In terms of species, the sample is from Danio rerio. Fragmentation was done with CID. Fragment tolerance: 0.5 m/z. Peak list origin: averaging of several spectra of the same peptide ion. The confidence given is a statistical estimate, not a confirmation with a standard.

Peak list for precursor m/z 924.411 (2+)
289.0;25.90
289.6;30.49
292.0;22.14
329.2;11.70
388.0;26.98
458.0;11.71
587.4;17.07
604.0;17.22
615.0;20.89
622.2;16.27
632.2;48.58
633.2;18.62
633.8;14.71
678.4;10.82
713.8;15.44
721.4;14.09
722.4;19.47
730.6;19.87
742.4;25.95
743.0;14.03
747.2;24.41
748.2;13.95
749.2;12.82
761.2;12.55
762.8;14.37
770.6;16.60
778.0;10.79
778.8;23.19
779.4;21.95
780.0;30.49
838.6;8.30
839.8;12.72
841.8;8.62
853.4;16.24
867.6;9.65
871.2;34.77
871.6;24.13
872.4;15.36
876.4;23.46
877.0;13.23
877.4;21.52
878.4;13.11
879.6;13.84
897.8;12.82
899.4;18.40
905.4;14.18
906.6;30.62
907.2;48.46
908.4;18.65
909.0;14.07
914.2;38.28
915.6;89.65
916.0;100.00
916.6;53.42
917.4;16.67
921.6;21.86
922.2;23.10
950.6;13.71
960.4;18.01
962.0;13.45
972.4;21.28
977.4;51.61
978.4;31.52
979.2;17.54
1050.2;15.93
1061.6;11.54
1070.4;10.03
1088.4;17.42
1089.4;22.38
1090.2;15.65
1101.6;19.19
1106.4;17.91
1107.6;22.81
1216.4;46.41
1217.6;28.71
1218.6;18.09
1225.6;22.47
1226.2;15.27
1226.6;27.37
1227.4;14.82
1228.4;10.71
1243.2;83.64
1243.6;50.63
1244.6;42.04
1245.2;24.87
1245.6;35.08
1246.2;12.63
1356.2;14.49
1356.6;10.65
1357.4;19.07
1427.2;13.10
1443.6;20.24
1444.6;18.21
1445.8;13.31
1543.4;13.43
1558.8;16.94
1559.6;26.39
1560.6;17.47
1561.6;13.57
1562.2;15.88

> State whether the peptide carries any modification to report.
No modification to report.

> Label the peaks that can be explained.
915.6 (p-H2O++), 1243.2 (y10+), 977.4 (y8+), 632.2 (y5+), 1216.4 (b10+), 871.2 (b7+), 978.4 (y8+ iso1), 1217.6 (b10+ iso1), 388.0 (b3-NH3+), 1559.6 (b13+), 742.4 (b6+), 289.0 (y2+), 747.2 (y6+), 876.4 (y7+), 778.8 (y13++), 292.0 (b2+), 972.4 (b8+), 1443.6 (y12+), 722.4 (y12++), 1101.6 (b9+), 633.2 (y5+ iso1), 1106.4 (y9+), 1560.6 (b13+ iso1), 1088.4 (y9-H2O+), 587.4 (b5-H2O+), 622.2 (y10++), 853.4 (b7-H2O+), 748.2 (y6+ iso1), 1356.6 (y11+)

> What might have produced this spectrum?
* YQLSIHETEDNNDNR (99%)

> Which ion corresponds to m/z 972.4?
The identity of the m/z 972.4 peak is b8+: the first 8 residues (YQLSIHET), charge 1+.